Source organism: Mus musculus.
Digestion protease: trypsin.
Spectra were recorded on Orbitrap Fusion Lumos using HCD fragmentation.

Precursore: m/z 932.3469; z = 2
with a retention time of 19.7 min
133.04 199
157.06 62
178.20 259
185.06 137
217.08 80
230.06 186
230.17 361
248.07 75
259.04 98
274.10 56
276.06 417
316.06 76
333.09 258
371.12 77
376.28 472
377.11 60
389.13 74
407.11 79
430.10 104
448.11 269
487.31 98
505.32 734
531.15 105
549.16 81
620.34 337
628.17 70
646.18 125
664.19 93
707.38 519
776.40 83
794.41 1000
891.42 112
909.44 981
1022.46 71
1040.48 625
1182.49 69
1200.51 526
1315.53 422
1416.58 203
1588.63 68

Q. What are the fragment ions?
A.
y1 +K[+229.1629]: 376.28
y2 +E: 505.32
y3 +D: 620.34
y4 +S: 707.38
y5 +S: 794.41
y6 +D: 909.44
y7 +M: 1040.48
y8 +C[+57.0215]: 1200.51
y9 +D: 1315.53
y10 +T: 1416.58
y12 +GD: 1588.63
b2 +C[+57.0215]D: 276.06
b3 +G: 333.09
b4 +D: 448.11
b5 +T: 549.16
b6 +D: 664.19
y2-H2O: 487.31
y5-H2O: 776.40
y6-H2O: 891.42
y7-H2O: 1022.46
y8-H2O: 1182.49
b4-H2O: 430.10
b5-H2O: 531.15
b6-H2O: 646.18
a1: 133.04
a2: 248.07
internal-DT: 217.08
internal-GDT: 274.10
internal-TDC[+57.0215]: 377.11
internal-DGDT: 389.13
internal-DC[+57.0215]M: 407.11
tag ion: 230.17

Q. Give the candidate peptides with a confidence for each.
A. C[+57.0215]DGDTDC[+57.0215]MDSSDEK[+229.1629]
How sure: 99%
Runners-up: nothing close

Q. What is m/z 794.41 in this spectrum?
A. Identity of m/z 794.41: y5 - the last 5 residues (SSDEK), charge 1+.

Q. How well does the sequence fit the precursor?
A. Theoretical m/z 932.3477; mass error -0.8 ppm.